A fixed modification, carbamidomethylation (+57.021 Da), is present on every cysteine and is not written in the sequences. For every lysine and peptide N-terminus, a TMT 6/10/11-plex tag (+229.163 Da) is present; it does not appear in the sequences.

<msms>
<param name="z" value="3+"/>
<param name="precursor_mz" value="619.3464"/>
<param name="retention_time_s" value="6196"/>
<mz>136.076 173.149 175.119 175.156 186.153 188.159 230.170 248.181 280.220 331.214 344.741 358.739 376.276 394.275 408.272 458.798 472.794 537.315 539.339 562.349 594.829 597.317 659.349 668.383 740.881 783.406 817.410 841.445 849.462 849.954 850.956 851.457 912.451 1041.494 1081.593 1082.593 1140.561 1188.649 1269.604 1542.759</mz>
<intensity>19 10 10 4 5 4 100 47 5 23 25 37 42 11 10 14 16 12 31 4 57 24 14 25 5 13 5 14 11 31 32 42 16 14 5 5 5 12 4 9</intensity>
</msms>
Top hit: KEVEEDEYK, very strong
Mods: only the fixed ones
Molecular formula: C74[13C]12H137N14[15N]3O27
Cleavages seen: 8 of 8
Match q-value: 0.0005
Protein match: Endoplasmin (HSP90B1, P14625)
Residues: 348-356
Peptide ends: one end was not made by the enzyme
Annotated peaks: 230.17 -> intact tag, 594.83 -> b6++, 376.28 -> y1, 358.74 -> b2++, 539.34 -> y2, 668.38 -> y3, 136.08 -> imm Y, 912.45 -> y5, 472.79 -> b4++, 659.35 -> b7++, 1041.49 -> y6, 783.41 -> y4, 537.32 -> b5++, 1188.65 -> b6, 408.27 -> b3++, 740.88 -> b8++, 1140.56 -> y7, 1269.60 -> y8

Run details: Species sampled: Homo sapiens. The sample: material: lung tissue; clinical group: never-smoker lung adenocarcinoma without EGFR or ALK alteration; extract: tryptic peptides, high-pH reversed-phase fraction, global proteome; fraction: 22. Proteolytic enzyme: trypsin. Measured on Q Exactive (HCD).